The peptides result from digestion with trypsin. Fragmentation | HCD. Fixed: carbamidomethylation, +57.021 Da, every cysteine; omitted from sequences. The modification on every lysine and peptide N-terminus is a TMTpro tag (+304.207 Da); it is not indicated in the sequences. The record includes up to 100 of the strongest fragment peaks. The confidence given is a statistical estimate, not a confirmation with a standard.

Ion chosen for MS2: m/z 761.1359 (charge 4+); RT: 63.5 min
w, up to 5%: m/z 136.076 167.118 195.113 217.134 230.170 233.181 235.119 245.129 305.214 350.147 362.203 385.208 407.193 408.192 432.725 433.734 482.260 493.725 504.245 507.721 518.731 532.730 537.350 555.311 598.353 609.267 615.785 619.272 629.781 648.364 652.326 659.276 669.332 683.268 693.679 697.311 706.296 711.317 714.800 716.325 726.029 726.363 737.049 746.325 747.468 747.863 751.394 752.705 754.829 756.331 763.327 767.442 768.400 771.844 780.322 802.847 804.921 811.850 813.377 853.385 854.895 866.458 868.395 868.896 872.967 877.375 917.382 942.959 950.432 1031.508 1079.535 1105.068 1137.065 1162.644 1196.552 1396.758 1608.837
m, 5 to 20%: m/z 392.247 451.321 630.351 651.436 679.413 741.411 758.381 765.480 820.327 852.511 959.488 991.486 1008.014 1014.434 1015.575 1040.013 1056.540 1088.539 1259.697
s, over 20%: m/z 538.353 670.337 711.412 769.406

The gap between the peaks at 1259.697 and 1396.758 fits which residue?
The residue matching the gap of 137.061 is histidine (H), residue mass 137.059.

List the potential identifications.
SYDVPPPPM[+15.9949]EPDHPFYSNISK [confident]

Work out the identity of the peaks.
immonium Y 136.076; internal-PP-28 167.118; internal-PP 195.113; internal-PF-28 217.134; internal-HP 235.119; internal-PF 245.129; intact tag 305.214; internal-PDH 350.147; b1 392.247; internal-PFY 408.192; y1 451.321; y2 538.353; b2 555.311; internal-PFYSN 609.267; y8^2 630.351; y3 651.436; b3-18 652.326; b3 670.337; internal-PPM[+15.9949]EPD 683.268; y15^3 693.679; y16^3 726.029; y16^3 iso1 726.363; a4 741.411; y4-18 747.468; b4-18 751.394; y17^3 758.381; y4 765.480; b4 769.406; y11^2 804.921; y5 852.511; b5 866.458; y13^2 942.959; y14-64^2 959.488; y14^2 991.486; y15-64^2 1008.014; y6 1015.575; y15-17^2 1031.508; y15^2 1040.013; y16-64^2 1056.540; y16-18^2 1079.535; y16^2 1088.539; y17-64^2 1105.068; y17^2 1137.065; y7 1162.644; y8 1259.697; y9 1396.758; y11 1608.837

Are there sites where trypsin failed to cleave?
Missed sites: 0.

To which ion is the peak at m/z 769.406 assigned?
Peak at m/z 769.406, assigned b4: the first 4 residues (SYDV), charge 1+.